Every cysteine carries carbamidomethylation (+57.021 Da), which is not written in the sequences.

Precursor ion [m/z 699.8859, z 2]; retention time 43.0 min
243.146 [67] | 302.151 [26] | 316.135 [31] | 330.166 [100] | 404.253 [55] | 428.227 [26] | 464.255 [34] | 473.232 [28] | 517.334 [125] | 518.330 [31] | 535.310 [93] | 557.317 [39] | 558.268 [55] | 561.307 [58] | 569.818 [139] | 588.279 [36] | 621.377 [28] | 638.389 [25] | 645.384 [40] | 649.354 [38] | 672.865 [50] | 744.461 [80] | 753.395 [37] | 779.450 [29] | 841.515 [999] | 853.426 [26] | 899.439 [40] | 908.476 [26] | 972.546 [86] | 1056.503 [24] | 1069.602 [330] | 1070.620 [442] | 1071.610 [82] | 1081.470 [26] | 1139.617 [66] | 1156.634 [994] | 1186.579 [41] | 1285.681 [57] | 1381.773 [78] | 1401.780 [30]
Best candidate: IESPMPVQILSGK [99%]
Mass error: -1.1 ppm
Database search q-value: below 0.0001
Measured neutral mass: 1397.757 Da
Order not fixed by the main ion series: L10-K13
Matched peaks: internal SPM 316.14; b3 330.17; y4 404.25; y5 517.33; y10(2+) 535.31; b5 558.27; y11-H2O(2+) 569.82; internal PVQILS 638.39; y6 645.38; y7 744.46; y8 841.52; y9 972.55; y10 1069.60; y11-NH3 1139.62; y11 1156.63; y12 1285.68

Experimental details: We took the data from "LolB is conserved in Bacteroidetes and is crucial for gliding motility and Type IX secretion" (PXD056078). Species sampled: Flavobacterium johnsoniae. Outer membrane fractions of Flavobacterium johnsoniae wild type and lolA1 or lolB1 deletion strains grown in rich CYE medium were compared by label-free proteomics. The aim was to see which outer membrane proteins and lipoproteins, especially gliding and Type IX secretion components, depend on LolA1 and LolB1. Digestion enzyme: trypsin. Acquisition was done on timsTOF Pro.